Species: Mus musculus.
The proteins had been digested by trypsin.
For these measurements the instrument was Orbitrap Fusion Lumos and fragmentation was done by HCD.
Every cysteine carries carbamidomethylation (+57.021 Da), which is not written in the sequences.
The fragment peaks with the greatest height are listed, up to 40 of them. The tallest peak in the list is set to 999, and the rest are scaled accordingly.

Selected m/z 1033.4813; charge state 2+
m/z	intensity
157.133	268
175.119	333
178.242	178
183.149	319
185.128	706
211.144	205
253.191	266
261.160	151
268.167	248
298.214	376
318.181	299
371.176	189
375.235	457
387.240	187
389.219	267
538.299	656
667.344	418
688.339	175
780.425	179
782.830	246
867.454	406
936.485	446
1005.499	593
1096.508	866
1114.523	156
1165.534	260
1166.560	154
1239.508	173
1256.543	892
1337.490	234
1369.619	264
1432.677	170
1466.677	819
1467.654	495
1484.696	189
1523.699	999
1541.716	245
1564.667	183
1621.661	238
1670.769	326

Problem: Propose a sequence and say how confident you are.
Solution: LAIFGPLCCS[Phospho]SLEYSIR [90%] or LAIFGPLCCSS[Phospho]LEYSIR [5%]

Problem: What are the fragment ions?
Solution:
a2 157.13
y1 175.12
int(PL-CO) 183.15
b2 185.13
int(PL) 211.14
int(IF) 261.16
int(GPL) 268.17
b3 298.21
int(IFG) 318.18
int(PLC) 371.18
y3 375.24
int(AIFG) 389.22
y4 538.30
y5 667.34
y6 780.43
y12(2+) 782.83
y7 867.45
y8-H3PO4 936.49
y9-H3PO4 1096.51
y10-H3PO4 1256.54
y10-NH3 1337.49
y11-H3PO4 1369.62
y12-H3PO4 1466.68
y13-H3PO4 1523.70
y12 1564.67
y13 1621.66
y14-H3PO4 1670.77

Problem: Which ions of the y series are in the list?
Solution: y1, y3, y4, y5, y6, y7, y12 and y13.